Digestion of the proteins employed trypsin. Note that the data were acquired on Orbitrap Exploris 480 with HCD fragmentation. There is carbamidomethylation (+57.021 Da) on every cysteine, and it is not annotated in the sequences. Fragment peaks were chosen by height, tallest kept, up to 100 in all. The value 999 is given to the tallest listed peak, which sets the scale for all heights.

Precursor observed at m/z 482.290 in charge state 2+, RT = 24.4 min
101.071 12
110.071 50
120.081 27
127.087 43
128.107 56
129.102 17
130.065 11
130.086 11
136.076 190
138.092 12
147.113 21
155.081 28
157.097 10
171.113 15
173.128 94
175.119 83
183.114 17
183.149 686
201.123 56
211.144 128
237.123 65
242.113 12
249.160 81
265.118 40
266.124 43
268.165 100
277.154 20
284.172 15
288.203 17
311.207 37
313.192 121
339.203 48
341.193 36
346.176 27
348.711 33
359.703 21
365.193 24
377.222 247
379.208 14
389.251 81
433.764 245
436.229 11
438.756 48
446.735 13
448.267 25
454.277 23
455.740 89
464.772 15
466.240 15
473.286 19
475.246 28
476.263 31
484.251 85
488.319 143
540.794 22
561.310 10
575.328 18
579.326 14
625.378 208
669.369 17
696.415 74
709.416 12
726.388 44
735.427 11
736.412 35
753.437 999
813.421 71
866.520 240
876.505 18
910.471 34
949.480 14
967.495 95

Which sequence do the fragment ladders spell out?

The neutral mass is 962.565 Da for the 2+ precursor at m/z 482.290.

y series, C-terminal end first, starting from the mass of water plus a proton (19.018):
y1 175.119: +156.101 = R
y2 288.203: +113.084 = L/I
y3 389.251: +101.048 = T
y4 488.319: +99.068 = V
y5 625.378: +137.059 = H
y6 696.415: +71.037 = A
y7 753.437: +57.022 = G
y8 866.520: +113.083 = L/I
Remainder from the last y ion to MH+: 97.05 = P

The b-ion series, read from the N-terminus, with a start of 1.007 (one proton):
b2 211.144: +210.137 = tentatively L/I + P, order unknown
b3 268.165: +57.021 = G
b4 339.203: +71.038 = A
b5 476.263: +137.060 = H
b6 575.328: +99.065 = V
Last b ion to whole peptide (MH+, less water): 370.23 = a gap of unknown composition

The matching sequence is PIGAHVTLR, which has a calculated mass of 962.566 Da. The ladders do not distinguish L from I.

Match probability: 0.99
Interpreted peaks: 110.071 -> immonium H, 171.113 -> int. IG, 173.128 -> int. VT-CO, 175.119 -> y1+, 183.114 -> int. VT-H2O, 183.149 -> a2+, 201.123 -> int. VT, 211.144 -> b2+, 266.124 -> int. GAH, 268.165 -> b3+, 288.203 -> y2+, 311.207 -> a4+, 313.192 -> y5++, 339.203 -> b4+, 348.711 -> y6++, 365.193 -> int. GAHV, 377.222 -> y7++, 379.208 -> int. IGAH, 389.251 -> y3+, 433.764 -> y8++, 448.267 -> a5+, 473.286 -> precursor-H2O++, 476.263 -> b5+, 488.319 -> y4+, 575.328 -> b6+, 625.378 -> y5+, 696.415 -> y6+, 735.427 -> y7-H2O+, 736.412 -> y7-NH3+, 753.437 -> y7+, 866.520 -> y8+